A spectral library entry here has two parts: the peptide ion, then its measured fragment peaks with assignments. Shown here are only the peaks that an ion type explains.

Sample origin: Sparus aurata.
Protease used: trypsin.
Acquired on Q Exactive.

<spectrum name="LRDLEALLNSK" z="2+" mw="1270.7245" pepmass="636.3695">
<m_z>88.039 101.107 102.055 129.102 130.086 147.112 216.133 234.144 253.165 331.159 348.186 461.269 627.361 698.379 783.467 811.463 896.552 924.547 1010.593 1038.588 1097.624 1125.616</m_z>
<I>94 76 189 1000 352 583 188 708 155 231 435 164 452 379 209 790 316 537 81 417 84 113</I>
<annotation>"D immonium" "K immonium" "E immonium" "y1-H2O" "y1-NH3" "y1" "y2-H2O" "y2" "b2-NH3" "y3-NH3" "y3" "y4" "prec-H2O^2" "b6" "a7" "b7" "a8" "b8" "a9" "b9" "a10" "b10"</annotation>
</spectrum>
ID confidence: confident

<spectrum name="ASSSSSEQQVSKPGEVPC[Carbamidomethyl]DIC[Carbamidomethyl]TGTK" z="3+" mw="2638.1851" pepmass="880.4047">
<m_z>216.133 228.096 229.117 257.123 284.122 305.180 315.128 373.116 383.190 406.228 486.198 526.229 566.257 679.339 717.320 717.821 794.366 824.882 938.451 954.396 993.967 1051.448 1110.511 1150.518 1154.022 1197.541 1241.059 1433.633</m_z>
<I>89 196 59 70 167 89 145 99 167 87 80 477 140 107 138 148 139 123 126 81 90 1000 151 103 108 161 136 579</I>
<annotation>"internal-SK" "b3-H2O" "internal-EV" "internal-QQ" "internal-PGE" "y3" "b4-H2O" "internal-PC[Carbamidomethyl]D" "internal-PGEV" "y4" "internal-EVPC[Carbamidomethyl]" "y9^2" "y5" "y6" "y13^2" "y13^2 M+1" "y7" "y15^2" "y17^2" "y8" "y18-NH3^2" "y9" "y20^2" "y10" "y21^2" "y22^2" "y23^2" "y13"</annotation>
</spectrum>
ID confidence: confident

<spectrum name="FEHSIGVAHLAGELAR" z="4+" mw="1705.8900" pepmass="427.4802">
<m_z>120.080 129.102 157.096 158.092 175.118 181.107 209.102 223.154 225.097 229.128 246.155 249.097 251.149 267.105 308.170 322.186 359.238 365.191 414.175 433.744 469.262 483.196 489.740 501.206 545.301 547.307 616.338 647.364 671.311 729.421 770.379 841.416 866.479 937.518</m_z>
<I>1000 117 49 79 269 74 158 50 69 61 320 100 63 108 48 80 222 87 159 139 68 45 116 96 299 177 588 46 55 361 45 114 81 53</I>
<annotation>"F immonium" "internal-GV-CO" "internal-GV" "y1-NH3" "y1" "internal-AH-CO" "internal-AH" "internal-HL-CO" "internal-HS" "y2-NH3" "y2" "internal-EH-H2O" "internal-HL" "internal-EH" "internal-VAH" "internal-AHL" "y3" "internal-GVAH" "b3" "y8^2" "y9^2" "b4-H2O" "b9^2" "b4" "y5" "y11^2" "y6" "y13^2" "b6" "y7" "b7" "b8" "y8" "y9"</annotation>
</spectrum>
ID confidence: confident

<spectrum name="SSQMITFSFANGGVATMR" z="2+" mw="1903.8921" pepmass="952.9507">
<m_z>175.118 285.118 303.128 434.168 691.351 805.397 876.431 1023.502 1110.529 1257.599 1358.647</m_z>
<I>495 213 433 386 209 277 305 237 642 541 1000</I>
<annotation>"y1" "b3-H2O" "b3" "b4" "y7" "y8" "y9" "y10" "y11" "y12" "y13"</annotation>
</spectrum>
ID confidence: confident